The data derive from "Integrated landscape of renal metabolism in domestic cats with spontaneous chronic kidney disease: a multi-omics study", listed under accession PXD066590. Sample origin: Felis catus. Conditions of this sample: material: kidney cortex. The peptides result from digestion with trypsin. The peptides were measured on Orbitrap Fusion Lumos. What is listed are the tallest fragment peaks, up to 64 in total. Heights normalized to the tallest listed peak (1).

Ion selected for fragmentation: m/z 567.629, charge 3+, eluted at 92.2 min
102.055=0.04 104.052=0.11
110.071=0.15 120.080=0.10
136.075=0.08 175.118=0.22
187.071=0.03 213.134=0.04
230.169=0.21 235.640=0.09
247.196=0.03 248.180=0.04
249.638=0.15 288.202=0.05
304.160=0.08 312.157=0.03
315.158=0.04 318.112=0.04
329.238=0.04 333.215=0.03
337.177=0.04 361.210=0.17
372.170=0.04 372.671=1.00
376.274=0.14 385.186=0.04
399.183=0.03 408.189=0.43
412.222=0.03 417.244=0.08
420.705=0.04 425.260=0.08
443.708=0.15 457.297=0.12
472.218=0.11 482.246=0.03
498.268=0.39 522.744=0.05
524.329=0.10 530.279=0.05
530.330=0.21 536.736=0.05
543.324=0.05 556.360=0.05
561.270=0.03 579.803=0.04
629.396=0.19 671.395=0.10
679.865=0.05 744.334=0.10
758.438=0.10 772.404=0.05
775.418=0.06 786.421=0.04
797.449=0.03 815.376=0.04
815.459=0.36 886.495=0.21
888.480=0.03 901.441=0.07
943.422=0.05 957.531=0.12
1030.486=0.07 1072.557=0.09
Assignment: (tmt)-MHMDAAGEVLLER [confident, 99%]
PTMs: a TMT 6/10/11-plex tag on the N-terminus | Elemental formula: C69[13C]4H122N19[15N]O22S2 | Cleavages seen: 12 of 12 | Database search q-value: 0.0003 | Residues the ladder does not order: none
Labelled peaks: 102.055 [immonium E], 104.052 [immonium M], 110.071 [immonium H], 175.118 [y1], 187.071 [internal DA], 230.169 [tag ion], 249.638 [b2²⁺], 304.160 [y2], 315.158 [b3²⁺], 318.112 [internal MDA], 333.215 [a1], 361.210 [b1], 372.671 [b4²⁺], 399.183 [b5-H2O²⁺], 408.189 [b5²⁺], 417.244 [y3], 443.708 [b6²⁺], 472.218 [b7²⁺], 498.268 [b2], 530.330 [y4], 536.736 [b8²⁺], 629.396 [y5], 744.334 [b4], 758.438 [y6], 797.449 [y7-H2O], 815.376 [b5], 815.459 [y7], 886.495 [y8], 943.422 [b7], 957.531 [y9], 1072.557 [y10]